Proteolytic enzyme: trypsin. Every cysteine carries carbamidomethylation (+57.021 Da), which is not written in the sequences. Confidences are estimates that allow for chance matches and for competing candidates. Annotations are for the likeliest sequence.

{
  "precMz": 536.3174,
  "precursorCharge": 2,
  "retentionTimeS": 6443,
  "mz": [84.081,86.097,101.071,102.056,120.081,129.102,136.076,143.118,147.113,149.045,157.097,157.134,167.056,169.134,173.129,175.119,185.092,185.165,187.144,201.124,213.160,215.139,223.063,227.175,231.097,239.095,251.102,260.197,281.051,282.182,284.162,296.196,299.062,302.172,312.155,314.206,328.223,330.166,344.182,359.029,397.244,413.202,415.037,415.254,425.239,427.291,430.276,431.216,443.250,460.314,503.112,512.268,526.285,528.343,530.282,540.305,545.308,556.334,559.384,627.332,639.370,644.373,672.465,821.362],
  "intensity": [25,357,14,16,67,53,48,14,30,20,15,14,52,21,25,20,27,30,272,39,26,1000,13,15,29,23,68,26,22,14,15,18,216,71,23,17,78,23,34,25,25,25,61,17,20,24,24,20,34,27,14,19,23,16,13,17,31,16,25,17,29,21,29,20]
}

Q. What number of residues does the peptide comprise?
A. Its length is 10 residues.

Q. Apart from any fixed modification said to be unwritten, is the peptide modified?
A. No, nothing to report.

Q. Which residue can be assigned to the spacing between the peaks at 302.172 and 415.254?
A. The peaks are 113.082 apart, matching leucine or isoleucine (L/I) with residue mass 113.084.

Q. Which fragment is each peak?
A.
| m/z | ion |
|---|---|
| 302.17 | y3 |
| 415.25 | y4 |
| 215.14 | b2 |
| 328.22 | b3 |
| 427.29 | b4 |
| 528.34 | b5 |
| 284.16 | y3-H2O |
| 397.24 | y4-H2O |
| 526.29 | y5-H2O |
| 627.33 | y6-H2O |
| 639.37 | b6-H2O |
| 187.14 | a2 |
| 157.10 | int(SP-CO) |
| 173.13 | int(VT-CO) |
| 185.09 | int(SP) |
| 185.17 | int(IV-CO) |
| 201.12 | int(VT) |
| 213.16 | int(IV) |
| 227.18 | int(II) |
| 231.10 | int(TE) |
| 296.20 | int(IVT-H2O) |
| 312.16 | int(VTE-H2O) |
| 314.21 | int(IVT) |
| 330.17 | int(VTE) |
| 344.18 | int(TEL) |
| 431.22 | int(TELS) |
| 443.25 | int(IVTE) |
| 86.10 | imm(L/I) |
| 102.06 | imm(E) |

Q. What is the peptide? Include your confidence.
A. TIIVTELSPV
Estimated probability: 99%

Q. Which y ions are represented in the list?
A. y3 and y4.

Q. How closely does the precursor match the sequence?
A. -1.9 ppm, based on a calculated m/z of 536.3184.